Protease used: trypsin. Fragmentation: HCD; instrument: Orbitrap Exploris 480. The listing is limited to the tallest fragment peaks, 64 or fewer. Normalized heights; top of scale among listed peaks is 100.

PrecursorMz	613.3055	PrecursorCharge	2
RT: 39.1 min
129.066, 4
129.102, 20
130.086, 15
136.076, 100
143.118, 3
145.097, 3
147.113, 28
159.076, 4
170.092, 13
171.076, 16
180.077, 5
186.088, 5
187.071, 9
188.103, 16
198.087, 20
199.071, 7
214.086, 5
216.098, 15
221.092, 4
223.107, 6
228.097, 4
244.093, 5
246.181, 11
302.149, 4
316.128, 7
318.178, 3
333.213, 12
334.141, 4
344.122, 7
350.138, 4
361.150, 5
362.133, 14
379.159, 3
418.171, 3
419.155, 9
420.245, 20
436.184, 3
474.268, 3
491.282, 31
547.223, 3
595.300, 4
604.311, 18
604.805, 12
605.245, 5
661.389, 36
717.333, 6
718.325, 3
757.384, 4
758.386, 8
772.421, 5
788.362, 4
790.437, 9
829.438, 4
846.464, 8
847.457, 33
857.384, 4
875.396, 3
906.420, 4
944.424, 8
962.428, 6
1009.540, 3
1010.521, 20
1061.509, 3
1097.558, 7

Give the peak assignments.
ion	m/z
y1-H2O+	129.102
y1-NH3+	130.086
immonium Y	136.076
y1+	147.113
internal AS	159.076
internal GQ(deam)	187.071
a2+	188.103
b2-H2O+	198.087
b2-NH3+	199.071
b2+	216.098
internal YG	221.092
internal GQ(deam)G	244.093
y2+	246.181
y3+	333.213
b3-H2O+	361.150
b3-NH3+	362.133
b3+	379.159
b4-H2O+	418.171
b4-NH3+	419.155
y4+	420.245
b4+	436.184
y5+	491.282
y7+	661.389
y8-H2O+	772.421
b8-H2O+	788.362
y8+	790.437
y9-H2O+	829.438
y9+	847.457
b9-H2O+	875.396
b10-H2O+	962.428
y10+	1010.521

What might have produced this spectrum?
1. QSYGQ(deam)GIASSVK [almost certain]

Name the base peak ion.
Ion immonium Y is the peak at m/z 136.076: the immonium ion of tyrosine.

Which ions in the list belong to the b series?
b2, b3 and b4.

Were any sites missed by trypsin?
The peptide contains none.

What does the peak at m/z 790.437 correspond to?
The ion observed at m/z 790.437 is y8+. It represents the last 8 residues (QGIASSVK), charge 1+.